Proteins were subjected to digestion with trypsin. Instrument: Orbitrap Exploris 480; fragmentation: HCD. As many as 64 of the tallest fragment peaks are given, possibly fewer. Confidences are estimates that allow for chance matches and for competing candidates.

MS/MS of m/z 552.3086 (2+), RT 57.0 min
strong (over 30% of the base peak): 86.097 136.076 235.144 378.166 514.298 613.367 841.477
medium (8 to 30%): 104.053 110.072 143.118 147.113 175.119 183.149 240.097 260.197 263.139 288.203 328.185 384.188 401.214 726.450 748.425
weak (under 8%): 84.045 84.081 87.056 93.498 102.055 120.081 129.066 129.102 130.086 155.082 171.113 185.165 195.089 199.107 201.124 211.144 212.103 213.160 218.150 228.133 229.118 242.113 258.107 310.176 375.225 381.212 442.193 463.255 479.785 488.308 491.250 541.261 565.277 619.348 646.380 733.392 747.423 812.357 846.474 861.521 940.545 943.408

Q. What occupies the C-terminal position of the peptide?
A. R (arginine).

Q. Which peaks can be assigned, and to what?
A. 235.14 a2+, 136.08 immonium Y, 841.48 y7+, 86.10 immonium L/I, 613.37 y5+, 514.30 y4+, 378.17 b3+, 401.21 y3+, 726.45 y6+, 263.14 b2+, 175.12 y1+, 384.19 y3-NH3+, 328.19 internal VDL, 183.15 internal IP-CO, 940.55 y8+, 491.25 b4+, 229.12 internal DL, 201.12 internal DL-CO, 463.26 a4+, 84.05 immonium E-H2O, 102.06 immonium E, 213.16 internal LV, 185.17 internal LV-CO, 211.14 internal IP

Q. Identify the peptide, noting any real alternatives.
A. YVDLVIPER (confidence 99%)
Likely also present: EQLNMLDIK, 2+, precursor 552.29. Ions: 147.11 y1+, 258.11 b2+, 260.20 y2+, 375.23 y3+, 488.31 y4+, 619.35 y5+, 733.39 y6+, 846.47 y7+